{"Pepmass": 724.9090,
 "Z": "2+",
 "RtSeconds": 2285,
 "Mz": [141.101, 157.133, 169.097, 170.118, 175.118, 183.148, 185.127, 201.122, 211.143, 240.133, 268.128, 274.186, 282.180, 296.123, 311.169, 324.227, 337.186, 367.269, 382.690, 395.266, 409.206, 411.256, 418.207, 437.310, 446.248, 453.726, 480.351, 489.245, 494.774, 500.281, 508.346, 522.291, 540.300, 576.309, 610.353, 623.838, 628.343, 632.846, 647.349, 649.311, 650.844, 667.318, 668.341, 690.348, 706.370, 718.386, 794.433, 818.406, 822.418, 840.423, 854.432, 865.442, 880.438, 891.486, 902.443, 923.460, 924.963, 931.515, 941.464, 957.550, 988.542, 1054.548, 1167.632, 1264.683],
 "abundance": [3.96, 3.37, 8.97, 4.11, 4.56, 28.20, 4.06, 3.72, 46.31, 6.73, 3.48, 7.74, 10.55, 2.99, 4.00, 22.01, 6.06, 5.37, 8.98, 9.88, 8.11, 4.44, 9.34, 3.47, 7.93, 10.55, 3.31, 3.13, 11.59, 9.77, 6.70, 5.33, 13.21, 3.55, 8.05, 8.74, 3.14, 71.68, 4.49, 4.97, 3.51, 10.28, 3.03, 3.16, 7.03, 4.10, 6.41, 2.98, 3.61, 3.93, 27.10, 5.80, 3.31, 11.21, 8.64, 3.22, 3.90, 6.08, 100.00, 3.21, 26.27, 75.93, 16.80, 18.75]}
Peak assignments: y1 = 175.118 | y2 = 274.186 | y4 = 500.281 | y5 = 628.343 | y7 = 854.432 | y8 = 941.464 | y9 = 1054.548 | y10 = 1167.632 | y11 = 1264.683 | y11++ = 632.846 | b2 = 185.127 | b3 = 282.180 | b4 = 395.266 | b5 = 508.346 | y8-H2O = 923.460 | y11-H2O++ = 623.838 | b9-H2O = 931.515 | a2 = 157.133 | a4 = 367.269 | a5 = 480.351 | int(AP-CO) = 141.101 | int(AP) = 169.097 | int(PL-CO) = 183.148 | int(LS) = 201.122 | int(PL) = 211.143 | int(PLL) = 324.227 | int(PLLS) = 411.256 | int(PLLSE) = 540.300
Hits: {"LAPLLSEPQPEVR": 0.99}
Mods: none | Theoretical neutral mass: 1447.8035 Da | Error: -0.0 ppm | Bond coverage: 9 of 12 | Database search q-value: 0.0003 | Measured neutral mass: 1447.803 Da

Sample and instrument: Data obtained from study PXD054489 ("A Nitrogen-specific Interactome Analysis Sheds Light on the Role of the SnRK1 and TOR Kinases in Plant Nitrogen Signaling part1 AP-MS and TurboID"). The biological material was derived from Arabidopsis thaliana. Sample conditions: strain: PSB-D cell culture; material: cell suspension culture cells. Digest: trypsin. Instrument of acquisition: Q Exactive.